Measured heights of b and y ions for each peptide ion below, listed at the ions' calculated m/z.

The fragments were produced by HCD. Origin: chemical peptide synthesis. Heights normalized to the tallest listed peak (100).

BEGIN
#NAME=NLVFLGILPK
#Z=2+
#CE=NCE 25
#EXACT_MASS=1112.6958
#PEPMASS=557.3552
mass | Intensity | Ion
:--- | :--- | :---
787.51 | 100 | y7
886.58 | 90 | y8
228.13 | 87 | b2
327.20 | 68 | b3
527.36 | 24 | y5
244.17 | 22 | y2
640.44 | 22 | y6
357.25 | 11 | y3
474.27 | 7 | b4
443.79 | 4 | y8++
757.46 | 3 | b7
587.36 | 3 | b5
470.33 | 2 | y4
644.38 | 2 | b6
394.26 | 2 | y7++
500.33 | 2 | y9++
870.54 | 1 | b8
147.11 | 1 | y1
999.66 | 1 | y9
967.60 | 1 | b9
320.72 | 1 | y6++
END

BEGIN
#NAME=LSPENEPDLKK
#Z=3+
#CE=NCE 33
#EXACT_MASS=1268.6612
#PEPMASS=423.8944
mass | Intensity | Ion
:--- | :--- | :---
600.37 | 100 | y5
201.12 | 75 | b2
535.28 | 75 | y9++
843.46 | 67 | y7
388.29 | 57 | y3
972.50 | 52 | y8
147.11 | 51 | y1
275.21 | 40 | y2
194.65 | 33 | y3++
300.69 | 30 | y5++
503.32 | 24 | y4
729.41 | 13 | y6
767.36 | 9 | b7
578.80 | 8 | y10++
486.75 | 7 | y8++
541.26 | 3 | b5
298.18 | 3 | b3
427.22 | 2 | b4
END

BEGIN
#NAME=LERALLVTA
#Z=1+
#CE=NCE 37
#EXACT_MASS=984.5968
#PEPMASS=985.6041
mass | Intensity | Ion
:--- | :--- | :---
399.24 | 100 | b3
696.44 | 76 | b6
243.13 | 70 | b2
743.48 | 68 | y7
795.51 | 42 | b7
470.27 | 38 | b4
583.36 | 30 | b5
896.56 | 21 | b8
191.10 | 14 | y2
END

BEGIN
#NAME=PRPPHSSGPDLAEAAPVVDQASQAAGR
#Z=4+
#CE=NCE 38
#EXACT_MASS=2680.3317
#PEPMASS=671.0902
mass | Intensity | Ion
:--- | :--- | :---
670.85 | 100 | y14++
742.37 | 58 | b15++
706.85 | 44 | b14++
589.31 | 41 | y6
606.81 | 35 | b12++
514.75 | 32 | b10++
660.34 | 31 | y7
571.29 | 26 | b11++
254.16 | 26 | b2
903.43 | 26 | y9
788.40 | 17 | y8
1002.50 | 15 | y10
374.21 | 15 | y4
175.12 | 14 | y1
502.27 | 10 | y5
303.18 | 9 | y3
232.14 | 8 | y2
1198.62 | 8 | y12
840.43 | 6 | b17++
1483.73 | 5 | b15
585.33 | 5 | b5
790.89 | 5 | b16++
1028.49 | 5 | b10
599.81 | 4 | y12++
698.35 | 4 | b21+++
816.41 | 3 | b8
447.89 | 2 | b13+++
1141.57 | 2 | b11
351.21 | 2 | b3
408.71 | 2 | b8++
404.88 | 1 | b12+++
END

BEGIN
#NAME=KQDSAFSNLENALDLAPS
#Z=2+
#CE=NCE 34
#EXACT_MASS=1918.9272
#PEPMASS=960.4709
mass | Intensity | Ion
:--- | :--- | :---
203.10 | 100 | y2
653.31 | 20 | b12++
274.14 | 8 | y3
677.33 | 8 | b6
991.48 | 6 | b9
1120.53 | 6 | b10
878.40 | 5 | b8
530.26 | 5 | b5
1533.72 | 5 | b14
617.79 | 5 | b11++
1305.61 | 4 | b12
1717.84 | 4 | b16
764.36 | 3 | b7
372.19 | 2 | b3
1234.57 | 2 | b11
560.77 | 2 | b10++
496.25 | 2 | b9++
767.36 | 2 | b14++
459.22 | 2 | b4
1646.80 | 2 | b15
1418.69 | 1 | b13
257.16 | 1 | b2
709.85 | 1 | b13++
106.05 | 1 | y1
END

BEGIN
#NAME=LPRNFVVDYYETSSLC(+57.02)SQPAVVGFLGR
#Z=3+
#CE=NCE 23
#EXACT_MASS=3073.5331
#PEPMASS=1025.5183
mass | Intensity | Ion
:--- | :--- | :---
915.54 | 100 | y9
549.31 | 36 | y5
648.38 | 35 | y6
1290.66 | 20 | y12
458.27 | 19 | y9++
1130.63 | 17 | y11
232.14 | 15 | y2
345.22 | 12 | y3
1043.60 | 11 | y10
1080.51 | 9 | b18++
826.49 | 9 | b7
1104.58 | 9 | b9
747.45 | 8 | y7
941.52 | 7 | b8
727.42 | 6 | b6
1490.78 | 6 | y14
698.85 | 6 | b11++
1016.48 | 6 | b17++
1403.75 | 5 | y13
1396.69 | 5 | b11
1267.65 | 5 | b10
492.29 | 5 | y4
749.37 | 4 | b12++
175.12 | 4 | y1
972.96 | 4 | b16++
892.95 | 4 | b15++
645.83 | 3 | y12++
1067.52 | 3 | y19++
745.89 | 3 | y14++
367.25 | 3 | b3
1214.09 | 3 | b21++
792.89 | 2 | b13++
1577.81 | 2 | y15
1584.77 | 2 | b13
522.30 | 2 | y10++
628.36 | 2 | b5
1671.80 | 2 | b14
1784.89 | 2 | b15
1263.62 | 2 | b22++
552.80 | 2 | b9++
836.40 | 2 | b14++
471.26 | 2 | b8++
1164.55 | 2 | b20++
1497.74 | 2 | b12
702.38 | 1 | y13++
1678.86 | 1 | y16
END

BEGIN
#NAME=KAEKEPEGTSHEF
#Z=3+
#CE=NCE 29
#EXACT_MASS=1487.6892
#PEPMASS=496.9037
mass | Intensity | Ion
:--- | :--- | :---
680.80 | 100 | y12++
597.79 | 76 | b11++
452.20 | 71 | y8++
677.29 | 44 | y6
406.71 | 35 | b7++
903.38 | 31 | y8
662.31 | 26 | b12++
166.09 | 20 | y1
586.32 | 20 | b5
329.18 | 16 | b3
END

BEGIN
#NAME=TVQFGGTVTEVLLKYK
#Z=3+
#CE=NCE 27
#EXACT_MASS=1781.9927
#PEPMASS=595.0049
mass | Intensity | Ion
:--- | :--- | :---
791.95 | 100 | y14++
727.92 | 70 | y13++
201.12 | 41 | b2
654.38 | 40 | y12++
993.60 | 12 | y8
329.18 | 12 | b3
664.44 | 8 | y5
625.87 | 7 | y11++
310.18 | 7 | y2
438.27 | 6 | y3
1307.76 | 6 | y12
551.36 | 6 | y4
763.51 | 5 | y6
147.11 | 4 | y1
546.84 | 4 | y9++
892.55 | 4 | y7
497.30 | 4 | y8++
1092.67 | 4 | y9
597.36 | 3 | y10++
818.95 | 3 | b15++
841.48 | 3 | y15++
476.25 | 2 | b4
382.26 | 1 | y6++
590.29 | 1 | b6
1250.74 | 1 | y11
446.78 | 1 | y7++
1193.71 | 1 | y10
332.72 | 1 | y5++
533.27 | 1 | b5
691.34 | 1 | b7
END

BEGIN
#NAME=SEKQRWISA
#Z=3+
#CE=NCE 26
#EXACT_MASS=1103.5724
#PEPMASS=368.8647
mass | Intensity | Ion
:--- | :--- | :---
177.09 | 100 | y2
408.21 | 81 | b6++
464.75 | 62 | b7++
217.08 | 57 | b2
508.27 | 46 | b8++
315.17 | 31 | b5++
629.34 | 26 | b5
815.42 | 20 | b6
509.28 | 7 | y8++
444.76 | 7 | y7++
END

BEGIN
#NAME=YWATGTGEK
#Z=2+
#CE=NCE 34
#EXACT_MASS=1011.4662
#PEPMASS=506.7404
mass | Intensity | Ion
:--- | :--- | :---
663.33 | 100 | y7
592.29 | 31 | y6
350.15 | 24 | b2
147.11 | 21 | y1
491.25 | 20 | y5
849.41 | 19 | y8
333.18 | 12 | y3
434.22 | 8 | y4
276.16 | 5 | y2
421.19 | 3 | b3
425.21 | 1 | y8++
END

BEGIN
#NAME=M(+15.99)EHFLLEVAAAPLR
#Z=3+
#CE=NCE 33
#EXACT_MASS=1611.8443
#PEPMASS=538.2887
mass | Intensity | Ion
:--- | :--- | :---
527.33 | 100 | y5
598.37 | 82 | y6
916.42 | 62 | b7
456.29 | 50 | y4
385.26 | 47 | y3
674.30 | 30 | b5
787.38 | 22 | b6
697.44 | 19 | y7
458.72 | 17 | b7++
561.21 | 15 | b4
175.12 | 14 | y1
1015.49 | 11 | b8
193.13 | 11 | y3++
508.25 | 10 | b8++
414.14 | 7 | b3
394.19 | 5 | b6++
826.48 | 5 | y8
228.65 | 4 | y4++
543.77 | 3 | b9++
337.65 | 3 | b5++
288.20 | 2 | y2
1086.53 | 2 | b9
299.69 | 2 | y6++
349.22 | 1 | y7++
264.17 | 1 | y5++
277.09 | 1 | b2
579.29 | 1 | b10++
281.11 | 1 | b4++
939.56 | 1 | y9
1157.57 | 1 | b10
END

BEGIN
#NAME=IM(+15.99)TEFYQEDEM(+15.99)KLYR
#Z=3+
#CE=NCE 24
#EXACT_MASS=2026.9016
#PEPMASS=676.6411
mass | Intensity | Ion
:--- | :--- | :---
884.40 | 100 | y13++
261.13 | 31 | b2
957.92 | 24 | y14++
769.35 | 23 | y11++
833.87 | 15 | y12++
695.82 | 13 | y10++
614.29 | 5 | y9++
362.17 | 5 | b3
485.74 | 4 | y7++
338.18 | 3 | y2
1099.51 | 3 | y8
491.22 | 3 | b4
175.12 | 3 | y1
451.27 | 3 | y3
970.47 | 3 | y7
428.22 | 2 | y6++
550.26 | 2 | y8++
1227.57 | 2 | y9
638.29 | 2 | b5
363.70 | 2 | y5++
726.40 | 2 | y5
855.44 | 1 | y6
579.36 | 1 | y4
1390.63 | 1 | y10
801.35 | 1 | b6
929.41 | 1 | b7
845.87 | 1 | b13++
1537.70 | 1 | y11
1058.45 | 1 | b8
789.33 | 1 | b12++
1173.48 | 1 | b9
290.18 | 1 | y4++
END

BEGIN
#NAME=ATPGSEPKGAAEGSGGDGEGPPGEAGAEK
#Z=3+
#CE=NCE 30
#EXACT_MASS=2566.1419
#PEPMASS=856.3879
mass | Intensity | Ion
:--- | :--- | :---
912.44 | 100 | y10
428.21 | 73 | y9++
855.42 | 70 | y9
758.37 | 49 | y8
1198.04 | 26 | y27++
173.09 | 25 | b2
475.25 | 23 | y5
1098.51 | 19 | y12
404.21 | 19 | y4
456.72 | 17 | y10++
661.32 | 14 | y7
1012.96 | 11 | y23++
1041.48 | 9 | y11
1297.60 | 7 | b15
147.11 | 7 | y1
276.16 | 7 | y2
640.29 | 6 | b7
664.29 | 6 | y15++
856.87 | 5 | b20++
1213.53 | 5 | y13
379.69 | 5 | y8++
1327.58 | 5 | y15
1149.51 | 5 | y26++
604.29 | 5 | y6
1096.53 | 4 | b12
1270.55 | 4 | y14
549.76 | 4 | y12++
347.19 | 4 | y3
736.32 | 4 | y17++
896.45 | 4 | b10
828.36 | 3 | b19++
1121.00 | 3 | y25++
1471.63 | 3 | y17
635.78 | 3 | y14++
967.48 | 3 | b11
1354.62 | 3 | b16
543.24 | 3 | b6
1153.55 | 2 | b13
1240.58 | 2 | b14
1655.71 | 2 | b19
521.25 | 2 | y11++
1712.74 | 2 | b20
735.33 | 2 | b17++
707.81 | 2 | y16++
1077.48 | 1 | y24++
607.27 | 1 | y13++
327.17 | 1 | b4
763.84 | 1 | b18++
800.84 | 1 | y18++
448.73 | 1 | b10++
836.36 | 1 | y19++
1414.61 | 1 | y16
964.44 | 1 | y22++
905.40 | 1 | b21++
414.20 | 1 | b5
END

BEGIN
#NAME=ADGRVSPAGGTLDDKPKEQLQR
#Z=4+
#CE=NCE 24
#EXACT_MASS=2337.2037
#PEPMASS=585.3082
mass | Intensity | Ion
:--- | :--- | :---
586.29 | 100 | b6
792.92 | 34 | y14++
584.98 | 26 | y16+++
628.83 | 21 | y10++
685.38 | 18 | y11++
528.95 | 17 | y14+++
377.70 | 12 | b8++
342.18 | 11 | b7++
509.94 | 10 | y13+++
828.44 | 10 | y15++
735.90 | 8 | y12++
485.24 | 8 | b11++
754.38 | 8 | b8
764.41 | 7 | y13++
571.32 | 7 | y9++
457.25 | 5 | y11+++
868.43 | 5 | b10
434.72 | 5 | b10++
490.94 | 5 | y12+++
406.21 | 5 | b9++
756.40 | 4 | y21+++
811.41 | 4 | b9
969.47 | 3 | b11
718.05 | 3 | y20+++
513.81 | 3 | y8++
876.97 | 3 | y16++
293.65 | 2 | b6++
683.35 | 2 | b7
187.07 | 2 | b2
449.76 | 2 | y7++
599.30 | 2 | b13++
673.36 | 1 | y5
342.87 | 1 | y8+++
175.12 | 1 | y1
541.78 | 1 | b12++
419.56 | 1 | y10+++
303.18 | 1 | y2
END